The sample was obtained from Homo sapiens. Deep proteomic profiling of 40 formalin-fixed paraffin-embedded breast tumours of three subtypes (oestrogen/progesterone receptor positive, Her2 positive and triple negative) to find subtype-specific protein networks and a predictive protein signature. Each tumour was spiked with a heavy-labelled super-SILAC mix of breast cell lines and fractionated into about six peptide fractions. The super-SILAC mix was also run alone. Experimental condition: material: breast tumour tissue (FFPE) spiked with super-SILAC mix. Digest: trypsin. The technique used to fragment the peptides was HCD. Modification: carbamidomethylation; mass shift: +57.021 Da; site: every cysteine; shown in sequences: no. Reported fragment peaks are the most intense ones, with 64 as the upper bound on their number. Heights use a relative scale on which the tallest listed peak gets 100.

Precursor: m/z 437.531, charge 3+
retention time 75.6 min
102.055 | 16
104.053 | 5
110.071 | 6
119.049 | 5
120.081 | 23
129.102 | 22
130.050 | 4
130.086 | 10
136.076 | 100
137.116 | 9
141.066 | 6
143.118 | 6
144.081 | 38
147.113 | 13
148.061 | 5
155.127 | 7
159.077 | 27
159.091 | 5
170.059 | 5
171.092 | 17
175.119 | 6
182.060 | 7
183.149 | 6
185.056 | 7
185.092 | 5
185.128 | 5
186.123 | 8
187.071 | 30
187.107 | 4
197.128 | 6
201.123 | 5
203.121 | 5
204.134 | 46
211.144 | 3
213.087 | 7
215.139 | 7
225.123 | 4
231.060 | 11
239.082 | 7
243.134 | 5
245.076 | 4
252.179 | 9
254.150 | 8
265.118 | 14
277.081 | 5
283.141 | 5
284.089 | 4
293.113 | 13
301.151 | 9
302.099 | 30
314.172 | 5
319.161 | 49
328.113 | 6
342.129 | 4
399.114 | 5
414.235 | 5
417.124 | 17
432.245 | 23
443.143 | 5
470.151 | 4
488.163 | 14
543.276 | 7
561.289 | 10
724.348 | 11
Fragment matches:
  147.113 y1
  204.134 y2
  319.161 y3
  432.245 y4
  561.289 y5
  724.348 y6
  187.071 b2
  302.099 b3
  417.124 b4
  488.163 b5
  129.102 y1-H2O
  130.086 y1-NH3
  186.123 y2-H2O
  187.107 y2-NH3
  301.151 y3-H2O
  414.235 y4-H2O
  543.276 y5-H2O
  284.089 b3-H2O
  399.114 b4-H2O
  470.151 b5-H2O
  159.077 a2
  215.139 internal EL-CO
  225.123 internal EL-H2O
  231.060 internal DD
  243.134 internal EL
  265.118 internal YE-CO
  293.113 internal YE
  102.055 E immonium
  136.076 Y immonium
Possible identities:
1. DADDAVYELDGK [secure, 99%]
Formula: C55H83N13O24 | Theoretical neutral mass: 1309.5674 Da | Bond coverage: 10 of 11 | Stretches of unproven order: D1-A2